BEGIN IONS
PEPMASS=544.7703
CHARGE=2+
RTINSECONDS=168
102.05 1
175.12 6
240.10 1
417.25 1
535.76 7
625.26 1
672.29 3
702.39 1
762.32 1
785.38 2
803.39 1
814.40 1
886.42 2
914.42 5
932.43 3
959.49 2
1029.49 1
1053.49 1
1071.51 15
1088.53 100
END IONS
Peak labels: y(1) at 175.12, y(3) at 417.25, y(7) at 959.49, b(5) at 672.29, b(6) at 785.38, b(7) at 914.42, y(6)-17 at 814.40, b(2)-18 at 240.10, a(1) at 102.05, a(7) at 886.42, precursor-18^2+ at 535.76, precursor at 1088.53
Possible peptides: {"EQREELER": "tentative", "EEQERLER": "speculative", "REQEELER": "speculative"}
More than one peptide fits the precursor and some of the fragments.
Neutral mass: 1087.526 Da

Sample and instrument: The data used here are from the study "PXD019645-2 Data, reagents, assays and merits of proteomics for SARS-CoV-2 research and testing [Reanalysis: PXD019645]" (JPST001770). Proteins were proteolysed with trypsin. Instrument: Orbitrap Fusion Lumos.